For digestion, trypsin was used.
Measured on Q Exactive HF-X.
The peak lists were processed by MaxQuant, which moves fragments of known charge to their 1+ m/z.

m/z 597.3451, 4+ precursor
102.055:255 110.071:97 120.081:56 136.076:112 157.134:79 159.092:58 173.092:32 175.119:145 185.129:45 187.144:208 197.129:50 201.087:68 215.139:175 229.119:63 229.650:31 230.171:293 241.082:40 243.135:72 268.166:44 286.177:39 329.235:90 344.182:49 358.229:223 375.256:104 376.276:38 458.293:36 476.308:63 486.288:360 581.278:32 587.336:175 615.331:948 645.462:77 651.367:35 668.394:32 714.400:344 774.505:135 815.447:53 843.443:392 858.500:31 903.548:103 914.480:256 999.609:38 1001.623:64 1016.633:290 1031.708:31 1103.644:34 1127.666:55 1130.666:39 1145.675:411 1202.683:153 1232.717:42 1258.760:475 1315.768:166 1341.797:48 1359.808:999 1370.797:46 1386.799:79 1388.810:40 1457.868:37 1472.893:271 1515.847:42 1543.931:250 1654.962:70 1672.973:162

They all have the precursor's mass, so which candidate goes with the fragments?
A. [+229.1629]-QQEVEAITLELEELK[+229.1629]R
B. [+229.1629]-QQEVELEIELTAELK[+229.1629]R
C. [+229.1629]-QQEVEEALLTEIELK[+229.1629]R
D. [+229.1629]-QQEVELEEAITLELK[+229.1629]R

Candidate A. Matched b and y ion counts: 17 for A, 10 for B, 11 for C and 10 for D.

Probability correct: 0.99
Interpreted peaks:
mz,ion
102.055,E immonium
157.134,int. AI-CO
173.092,int. EA-CO
175.119,y1
185.129,int. AI
187.144,int. IT-CO
197.129,int. IT-H2O
201.087,int. EA
215.139,int. IT
229.119,int. EV
230.171,intact tag
243.135,int. LE
268.166,int. AIT-H2O
286.177,int. AIT
344.182,int. TLE
358.229,b1
458.293,a2
486.288,b2
587.336,a3
615.331,b3
645.462,y3
714.400,b4
774.505,y4
815.447,a5
843.443,b5
903.548,y5
914.480,b6
999.609,y6-NH3
1016.633,y6
1127.666,y7-H2O
1145.675,y7
1258.760,y8
1341.797,y9-H2O
1359.808,y9
1472.893,y10
1543.931,y11
1654.962,y12-H2O
1672.973,y12